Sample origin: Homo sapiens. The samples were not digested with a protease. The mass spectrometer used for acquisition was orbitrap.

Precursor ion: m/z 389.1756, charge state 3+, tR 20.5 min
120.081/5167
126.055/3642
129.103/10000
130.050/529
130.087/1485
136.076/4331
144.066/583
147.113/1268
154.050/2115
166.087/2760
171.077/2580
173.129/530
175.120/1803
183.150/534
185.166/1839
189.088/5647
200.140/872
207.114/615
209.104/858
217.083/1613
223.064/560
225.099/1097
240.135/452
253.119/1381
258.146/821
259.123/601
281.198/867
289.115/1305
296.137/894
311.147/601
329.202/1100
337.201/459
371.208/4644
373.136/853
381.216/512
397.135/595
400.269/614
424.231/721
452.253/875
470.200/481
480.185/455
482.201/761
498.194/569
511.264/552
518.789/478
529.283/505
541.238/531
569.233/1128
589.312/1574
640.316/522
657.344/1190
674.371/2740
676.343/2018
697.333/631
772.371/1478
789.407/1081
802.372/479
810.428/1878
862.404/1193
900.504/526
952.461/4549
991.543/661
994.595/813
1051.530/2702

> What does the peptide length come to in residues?
The peptide has 11 residues.

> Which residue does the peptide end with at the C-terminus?
Phenylalanine [F].

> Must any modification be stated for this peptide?
Nope.

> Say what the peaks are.
166.09 [y1], 253.12 [y2], 381.22 [y3], 452.25 [y4], 589.31 [y5], 676.34 [y6], 862.40 [y8], 217.08 [b2], 189.09 [a2], 296.14 [internal-SHA], 337.20 [internal-HAK], 424.23 [internal-SHAK], 120.08 [immonium F]

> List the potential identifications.
SESGESHAKSF (0.99)